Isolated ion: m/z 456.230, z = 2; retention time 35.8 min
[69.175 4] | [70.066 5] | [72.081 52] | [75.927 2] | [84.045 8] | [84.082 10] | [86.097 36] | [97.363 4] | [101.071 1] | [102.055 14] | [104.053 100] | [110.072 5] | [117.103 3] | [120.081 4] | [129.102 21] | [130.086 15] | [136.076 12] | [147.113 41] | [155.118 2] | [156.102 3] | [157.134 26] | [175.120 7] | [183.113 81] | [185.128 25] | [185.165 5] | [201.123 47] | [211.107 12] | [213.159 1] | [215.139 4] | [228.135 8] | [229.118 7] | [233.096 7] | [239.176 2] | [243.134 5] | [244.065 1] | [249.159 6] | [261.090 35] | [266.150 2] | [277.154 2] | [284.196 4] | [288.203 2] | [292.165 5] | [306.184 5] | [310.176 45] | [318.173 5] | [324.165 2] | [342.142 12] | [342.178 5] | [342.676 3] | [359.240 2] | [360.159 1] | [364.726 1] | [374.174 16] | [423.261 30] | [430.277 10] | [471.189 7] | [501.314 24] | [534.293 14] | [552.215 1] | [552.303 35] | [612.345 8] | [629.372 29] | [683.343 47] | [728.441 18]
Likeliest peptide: EVMELYK - very strong
Chemical formula: C41H66N8O13S
Theoretical neutral mass: 910.4470 Da
Matched intensity: 67%
Backbone bonds with an ion: 5 of 6
Source protein: Membrane protein insertase YidC (yidC, A1B0E4)
Position in protein: 453-459
Species: Paracoccus denitrificans
Fragment annotation: imm(M) 104.053, imm(V) 72.081, a2 201.123, y5 683.343, y2 310.176, y1 147.113, imm(L/I) 86.097, internal-ME 261.090, y4 552.303, y3 423.261, y1-H2O 129.102, internal-MEL 374.174, y1-NH3 130.086, a1 102.055, y4-H2O 534.293, imm(Y) 136.076, b2-H2O 211.107, imm(K-NH3) 84.082, imm(E-H2O) 84.045, internal-ME-CO 233.096, b4-H2O 471.189, b2 229.118, internal-LY-CO 249.159, y5^2 342.178, internal-EL 243.134, y2-H2O 292.165, internal-EL-CO 215.139, internal-LY 277.154, b3 360.159
Likely also present: ALVQAAALR, charge 2, m/z 456.78; its peaks: y1 175.120, b2 185.128, b3 284.196, y2 288.203, y3 359.240, y4 430.277, y5 501.314, y6 629.372, y7 728.441

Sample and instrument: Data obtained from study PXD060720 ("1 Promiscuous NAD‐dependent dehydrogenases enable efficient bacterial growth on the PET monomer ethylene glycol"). The analysed material came from Paracoccus denitrificans SD1. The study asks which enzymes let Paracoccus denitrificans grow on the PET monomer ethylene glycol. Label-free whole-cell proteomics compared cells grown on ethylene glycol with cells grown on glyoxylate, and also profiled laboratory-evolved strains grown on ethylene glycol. Sample details: material: cells. Proteolytic enzyme: trypsin. Which instrument and fragmentation? Orbitrap Exploris 480 and HCD.